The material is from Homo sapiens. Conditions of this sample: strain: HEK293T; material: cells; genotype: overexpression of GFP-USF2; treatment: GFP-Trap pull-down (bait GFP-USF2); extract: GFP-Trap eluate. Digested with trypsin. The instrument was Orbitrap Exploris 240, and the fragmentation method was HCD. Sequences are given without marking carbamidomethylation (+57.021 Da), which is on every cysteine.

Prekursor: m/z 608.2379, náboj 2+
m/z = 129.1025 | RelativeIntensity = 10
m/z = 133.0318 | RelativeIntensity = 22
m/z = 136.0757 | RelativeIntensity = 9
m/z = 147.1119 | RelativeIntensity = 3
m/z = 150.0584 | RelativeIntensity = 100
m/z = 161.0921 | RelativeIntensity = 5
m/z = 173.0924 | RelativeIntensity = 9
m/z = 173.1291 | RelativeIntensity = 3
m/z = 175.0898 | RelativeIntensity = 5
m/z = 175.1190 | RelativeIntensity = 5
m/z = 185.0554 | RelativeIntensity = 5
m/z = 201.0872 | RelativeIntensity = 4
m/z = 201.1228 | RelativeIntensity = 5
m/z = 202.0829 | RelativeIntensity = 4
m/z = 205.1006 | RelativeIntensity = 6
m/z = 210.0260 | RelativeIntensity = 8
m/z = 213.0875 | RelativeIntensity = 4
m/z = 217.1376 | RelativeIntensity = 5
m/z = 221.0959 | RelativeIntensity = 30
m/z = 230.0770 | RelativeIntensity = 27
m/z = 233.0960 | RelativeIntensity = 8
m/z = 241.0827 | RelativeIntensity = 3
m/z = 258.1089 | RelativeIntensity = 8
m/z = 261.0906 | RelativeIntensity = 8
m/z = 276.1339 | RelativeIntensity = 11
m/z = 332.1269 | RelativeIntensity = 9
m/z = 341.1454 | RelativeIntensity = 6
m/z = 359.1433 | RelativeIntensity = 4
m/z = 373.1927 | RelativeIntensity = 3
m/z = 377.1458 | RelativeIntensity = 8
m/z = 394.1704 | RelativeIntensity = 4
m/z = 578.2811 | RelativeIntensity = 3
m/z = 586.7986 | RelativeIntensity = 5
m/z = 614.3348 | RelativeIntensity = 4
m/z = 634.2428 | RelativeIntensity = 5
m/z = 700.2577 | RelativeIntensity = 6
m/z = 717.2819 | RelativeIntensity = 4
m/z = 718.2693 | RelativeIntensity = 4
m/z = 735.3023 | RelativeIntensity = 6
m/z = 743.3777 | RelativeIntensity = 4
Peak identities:
150.0584: y1
221.0959: y2
230.0770: b2
377.1458: b3
634.2428: b5
332.1269: y3-H2O
717.2819: b6-H2O
718.2693: b6-NH3
202.0829: a2
173.0924: int(EA-CO)
201.0872: int(EA)
205.1006: int(TM-CO)
233.0960: int(TM)
258.1089: int(QE)
261.0906: int(ME)
276.1339: int(FQ)
Suggested sequence: DNFQETMEAM
Confidence: 0.99
Molecular formula: C49H74N12O20S2 | Precursor error: +2.4 ppm | Matched intensity: 64% | Cleavages seen: 5 of 9 | Protein match: Myosin-10 (MYH10, P35580) | Location: 324-333 | Taxon: Homo sapiens